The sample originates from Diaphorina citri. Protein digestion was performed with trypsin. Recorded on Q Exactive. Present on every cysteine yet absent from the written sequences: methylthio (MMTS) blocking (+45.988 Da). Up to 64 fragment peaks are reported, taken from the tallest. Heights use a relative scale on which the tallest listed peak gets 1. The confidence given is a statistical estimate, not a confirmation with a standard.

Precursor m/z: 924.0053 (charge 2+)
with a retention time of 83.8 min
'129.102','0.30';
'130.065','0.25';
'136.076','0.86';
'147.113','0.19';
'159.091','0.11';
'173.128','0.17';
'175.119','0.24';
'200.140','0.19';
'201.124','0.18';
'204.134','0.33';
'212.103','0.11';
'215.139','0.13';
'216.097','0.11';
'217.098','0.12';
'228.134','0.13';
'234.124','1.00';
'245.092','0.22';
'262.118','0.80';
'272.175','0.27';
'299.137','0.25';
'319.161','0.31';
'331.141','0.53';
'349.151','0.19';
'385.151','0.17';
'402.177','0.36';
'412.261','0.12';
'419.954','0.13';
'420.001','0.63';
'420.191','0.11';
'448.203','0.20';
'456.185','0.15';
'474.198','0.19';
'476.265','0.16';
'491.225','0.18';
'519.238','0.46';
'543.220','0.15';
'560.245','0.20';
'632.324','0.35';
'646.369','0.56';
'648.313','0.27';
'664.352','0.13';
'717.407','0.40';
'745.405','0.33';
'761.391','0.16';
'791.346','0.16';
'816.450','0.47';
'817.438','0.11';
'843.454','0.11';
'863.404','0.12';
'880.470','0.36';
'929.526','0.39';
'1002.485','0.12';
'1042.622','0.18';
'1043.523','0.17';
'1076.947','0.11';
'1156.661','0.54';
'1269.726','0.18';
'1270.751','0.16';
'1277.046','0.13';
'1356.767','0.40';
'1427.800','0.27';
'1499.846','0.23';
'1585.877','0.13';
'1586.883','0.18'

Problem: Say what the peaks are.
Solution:
y1 +K: 147.113
y2 +G: 204.134
y3 +N[Deamidated]: 319.161
y4 +E: 448.203
y5 +A: 519.238
y6 +L: 632.324
y7 +L: 745.405
y8 +A: 816.450
y9 +L: 929.526
y10 +L: 1042.622
y11 +N: 1156.661
y12 +I: 1269.726
y13 +S: 1356.767
y14 +A: 1427.800
y16 +SA: 1585.877
b2 +NF: 262.118
b3 +S: 349.151
b4 +A: 420.191
b5 +A: 491.225
y1-H2O: 129.102
b2-NH3: 245.092
b3-H2O: 331.141
b4-H2O: 402.177
b5-NH3: 474.198
b6-H2O: 560.245
a2: 234.124
internal-SI-CO: 173.128
internal-IN-CO: 200.140
internal-SI: 201.124
internal-IN: 228.134
y16 iso1: 1586.883

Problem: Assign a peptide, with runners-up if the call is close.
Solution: {"NFSAASINLLALLAEN[Deamidated]GK": "90%"}

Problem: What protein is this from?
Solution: Oligomycin sensitivity conferral protein (LOC103507387, A0A1S4E9B2), residues 94 to 111 (other genes whose proteins hold it: 1).

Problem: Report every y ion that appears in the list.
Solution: y1, y2, y3, y4, y5, y6, y7, y8, y9, y10, y11, y12, y13, y14 and y16.

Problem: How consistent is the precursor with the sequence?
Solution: The mass error is +6.7 ppm, as the calculated m/z is 923.9991.

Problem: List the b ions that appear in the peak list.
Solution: b2, b3, b4 and b5.